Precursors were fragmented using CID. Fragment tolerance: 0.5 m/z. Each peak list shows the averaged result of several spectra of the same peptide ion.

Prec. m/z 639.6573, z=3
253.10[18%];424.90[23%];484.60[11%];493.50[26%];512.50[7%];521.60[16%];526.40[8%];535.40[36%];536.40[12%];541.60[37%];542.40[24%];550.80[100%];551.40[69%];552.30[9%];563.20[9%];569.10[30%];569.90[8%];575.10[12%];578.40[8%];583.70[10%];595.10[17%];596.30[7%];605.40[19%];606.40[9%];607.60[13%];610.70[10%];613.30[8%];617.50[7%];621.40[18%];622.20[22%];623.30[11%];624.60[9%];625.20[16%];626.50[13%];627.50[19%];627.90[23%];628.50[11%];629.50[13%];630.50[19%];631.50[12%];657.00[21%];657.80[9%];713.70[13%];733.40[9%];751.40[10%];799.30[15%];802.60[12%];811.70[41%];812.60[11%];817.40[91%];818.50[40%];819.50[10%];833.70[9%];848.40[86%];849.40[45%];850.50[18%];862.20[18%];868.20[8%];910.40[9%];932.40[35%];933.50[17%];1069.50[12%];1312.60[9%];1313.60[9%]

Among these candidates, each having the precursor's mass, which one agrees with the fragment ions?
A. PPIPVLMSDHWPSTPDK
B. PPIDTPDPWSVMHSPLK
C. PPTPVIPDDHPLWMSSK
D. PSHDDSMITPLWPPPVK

C: PPTPVIPDDHPLWMSSK. b and y ion matches: 5 for A, 6 for B, 19 for C and 4 for D.

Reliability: very strong
Fragment assignments: 751.40 [y6], 848.40 [y7 +P], 424.90 [y7^2], 493.50 [y8^2 +H], 550.80 [y9^2 +D], 1312.60 [y11 +PD], 657.00 [y11^2], 713.70 [y12^2 +I], 811.70 [y14^2 +PV], 541.60 [y14^3], 862.20 [y15^2 +T], 910.40 [y16^2 +P], 605.40 [b6], 817.40 [b8 +PD], 932.40 [b9 +D], 1069.50 [b10 +H], 535.40 [b10^2], 583.70 [b11^2 +P], 526.40 [b10-18^2], 575.10 [y15^3 or b11-18^2], 733.40 [b13^2 or y6-18], 799.30 [b14^2 or b8-18], 606.40 [b6+i], 818.50 [b8+i], 849.40 [y7+i], 933.50 [b9+i], 1313.60 [y11+i]